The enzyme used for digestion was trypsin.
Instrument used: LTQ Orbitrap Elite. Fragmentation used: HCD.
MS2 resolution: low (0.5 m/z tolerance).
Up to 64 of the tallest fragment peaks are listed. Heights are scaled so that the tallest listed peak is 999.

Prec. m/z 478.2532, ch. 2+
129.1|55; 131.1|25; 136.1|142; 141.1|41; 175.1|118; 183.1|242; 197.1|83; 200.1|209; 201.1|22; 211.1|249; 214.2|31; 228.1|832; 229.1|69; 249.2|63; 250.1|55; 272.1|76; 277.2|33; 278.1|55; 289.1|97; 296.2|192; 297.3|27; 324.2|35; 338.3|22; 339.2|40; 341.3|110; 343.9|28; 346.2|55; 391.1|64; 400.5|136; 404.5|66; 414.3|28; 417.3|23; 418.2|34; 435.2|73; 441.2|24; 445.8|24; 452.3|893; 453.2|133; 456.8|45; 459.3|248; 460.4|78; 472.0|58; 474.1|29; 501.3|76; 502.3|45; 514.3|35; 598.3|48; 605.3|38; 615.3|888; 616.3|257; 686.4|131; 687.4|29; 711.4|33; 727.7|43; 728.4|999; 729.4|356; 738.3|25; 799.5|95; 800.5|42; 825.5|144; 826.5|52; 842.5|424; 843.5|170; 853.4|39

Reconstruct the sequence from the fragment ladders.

Neutral precursor mass: 954.492 Da, from m/z 478.2532 at charge 2+.

y ladder from the C-terminus, baseline water + proton = 19.018:
y1 175.1: +156.1 = R
y2 289.1: +114.0 = N
y3 452.3: +163.2 = Y
y4 615.3: +163.0 = Y
y5 728.4: +113.1 = L/I
y6 842.5: +114.1 = N
Last y ion to whole peptide (MH+): 113.0 = L/I

Beginning at a proton (1.007), read the b ions from the N-terminus:
b2 228.1: +227.1 = a gap that may be A + R, or K/Q + V, or L/I + N (this step gives no order)
b3 341.3: +113.2 = L/I

So the match is LNLYYNR, and its mass works out to 954.492 Da. Caveat: nothing in these steps tells L from I.

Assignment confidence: secure, 99%
Annotation:
728.4,y5
452.3,y3
615.3,y4
228.1,b2
842.5,y6
729.4,y5+i
616.3,y4+i
211.1,b2-NH3
200.1,a2
843.5,y6+i
825.5,y6-NH3
136.1,immonium Y
453.2,y3+i
175.1,y1
341.3,b3
289.1,y2
272.1,y2-NH3
435.2,y3-NH3
826.5,y6-NH3+i
598.3,y4-NH3
324.2,b3-NH3
711.4,y5-NH3